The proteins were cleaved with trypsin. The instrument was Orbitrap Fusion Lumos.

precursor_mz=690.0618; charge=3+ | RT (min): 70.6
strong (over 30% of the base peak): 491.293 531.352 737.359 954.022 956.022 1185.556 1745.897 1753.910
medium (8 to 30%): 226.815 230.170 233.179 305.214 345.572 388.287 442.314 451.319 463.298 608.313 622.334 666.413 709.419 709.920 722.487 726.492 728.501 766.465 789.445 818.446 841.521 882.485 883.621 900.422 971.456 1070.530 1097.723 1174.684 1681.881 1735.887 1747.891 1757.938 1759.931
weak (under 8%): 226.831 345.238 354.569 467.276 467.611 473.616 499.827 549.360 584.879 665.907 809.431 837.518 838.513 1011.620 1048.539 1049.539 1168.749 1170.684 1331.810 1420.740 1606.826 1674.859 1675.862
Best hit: [TMTpro]-WMDYAVDK[TMTpro]K[TMTpro] - firm, 99%
Modifications: a TMTpro tag on the N-terminus, a TMTpro tag on K8 and a TMTpro tag on K9
Formula: C77[13C]21H153N15[15N]6O24S
Explained intensity: 34%
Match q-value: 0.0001
Neutral mass: 2067.164 Da
Residues the ladder does not order: none
Annotated peaks: 305.214: cleaved tag; 442.314: y2(2+); 451.319: y1; 463.298: a1; 491.293: b1; 499.827: y3(2+); 549.360: y4(2+); 584.879: y5(2+); 622.334: b2; 666.413: y6(2+); 737.359: b3; 789.445: y8(2+); 809.431: b8(2+); 883.621: y2; 900.422: b4; 971.456: b5; 1070.530: b6; 1097.723: y4; 1168.749: y5; 1185.556: b7; 1331.810: y6